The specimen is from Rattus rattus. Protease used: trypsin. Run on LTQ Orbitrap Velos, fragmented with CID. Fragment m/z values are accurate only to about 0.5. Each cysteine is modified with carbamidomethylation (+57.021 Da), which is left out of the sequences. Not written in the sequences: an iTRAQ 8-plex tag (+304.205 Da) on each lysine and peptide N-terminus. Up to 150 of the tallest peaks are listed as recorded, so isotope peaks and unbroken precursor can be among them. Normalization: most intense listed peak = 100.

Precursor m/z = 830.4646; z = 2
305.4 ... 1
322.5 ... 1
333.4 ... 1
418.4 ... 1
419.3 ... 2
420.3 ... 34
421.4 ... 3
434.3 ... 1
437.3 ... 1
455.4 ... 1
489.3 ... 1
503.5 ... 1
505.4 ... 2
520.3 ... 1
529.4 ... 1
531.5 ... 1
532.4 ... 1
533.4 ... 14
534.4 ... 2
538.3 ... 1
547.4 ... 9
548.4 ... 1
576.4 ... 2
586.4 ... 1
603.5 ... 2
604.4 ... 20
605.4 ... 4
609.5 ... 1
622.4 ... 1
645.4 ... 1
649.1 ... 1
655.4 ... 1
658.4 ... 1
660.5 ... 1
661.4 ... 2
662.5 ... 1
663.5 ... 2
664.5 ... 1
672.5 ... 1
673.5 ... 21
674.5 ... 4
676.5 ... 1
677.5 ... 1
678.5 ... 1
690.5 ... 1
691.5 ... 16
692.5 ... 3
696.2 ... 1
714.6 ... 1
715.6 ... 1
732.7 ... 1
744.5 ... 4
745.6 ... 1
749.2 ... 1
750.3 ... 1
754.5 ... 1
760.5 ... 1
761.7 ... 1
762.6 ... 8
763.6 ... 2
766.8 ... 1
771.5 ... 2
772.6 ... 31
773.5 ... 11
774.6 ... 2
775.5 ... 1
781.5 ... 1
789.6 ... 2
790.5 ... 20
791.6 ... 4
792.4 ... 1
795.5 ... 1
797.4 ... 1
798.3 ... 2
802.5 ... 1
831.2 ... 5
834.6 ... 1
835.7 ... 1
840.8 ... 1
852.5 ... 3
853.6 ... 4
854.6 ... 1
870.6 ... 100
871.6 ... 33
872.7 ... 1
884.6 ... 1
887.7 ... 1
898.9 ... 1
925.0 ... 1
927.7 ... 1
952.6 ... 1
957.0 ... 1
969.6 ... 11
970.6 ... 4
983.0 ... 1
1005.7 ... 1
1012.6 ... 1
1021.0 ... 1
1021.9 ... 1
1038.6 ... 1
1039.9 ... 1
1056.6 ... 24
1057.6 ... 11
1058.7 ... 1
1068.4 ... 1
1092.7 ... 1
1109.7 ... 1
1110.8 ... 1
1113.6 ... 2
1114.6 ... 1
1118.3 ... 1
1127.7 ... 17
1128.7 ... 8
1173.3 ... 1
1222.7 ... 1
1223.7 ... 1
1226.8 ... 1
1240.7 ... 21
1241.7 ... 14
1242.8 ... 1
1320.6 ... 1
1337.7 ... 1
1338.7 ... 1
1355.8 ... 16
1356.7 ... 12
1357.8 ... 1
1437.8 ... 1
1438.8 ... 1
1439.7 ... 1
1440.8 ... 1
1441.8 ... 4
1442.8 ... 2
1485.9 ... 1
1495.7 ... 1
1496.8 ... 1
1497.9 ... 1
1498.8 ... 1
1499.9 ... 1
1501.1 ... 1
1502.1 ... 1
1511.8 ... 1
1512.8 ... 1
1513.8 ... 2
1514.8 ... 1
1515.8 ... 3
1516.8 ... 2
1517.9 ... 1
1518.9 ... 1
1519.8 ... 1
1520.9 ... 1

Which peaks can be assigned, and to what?
547.4 y5
870.6 y8
969.6 y9
1056.6 y10
1127.7 y11
1240.7 y12
420.3 b1
533.4 b2
604.4 b3
691.5 b4
790.5 b5
1113.6 b8
852.5 y8-H2O
853.6 y8-NH3
673.5 b4-H2O
772.6 b5-H2O
505.4 a2
762.6 a5
421.4 b1 iso1
534.4 b2 iso1
548.4 y5 iso1
605.4 b3 iso1
692.5 b4 iso1
791.6 b5 iso1
854.6 y8-NH3 iso1
871.6 y8 iso1
970.6 y9 iso1
1057.6 y10 iso1
1114.6 b8 iso1
1128.7 y11 iso1
1241.7 y12 iso1

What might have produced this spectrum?
DLASVPPELTASR
Confidence in the match: 99%
Alternatives: -

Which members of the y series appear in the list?
y5, y8, y9, y10, y11 and y12.

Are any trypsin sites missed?
None were missed.

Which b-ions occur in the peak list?
b1, b2, b3, b4, b5 and b8.

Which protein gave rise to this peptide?
Dishevelled segment polarity protein 3 (Dvl3, A0A8I6GKX7, Rattus norvegicus), residues 697 to 709.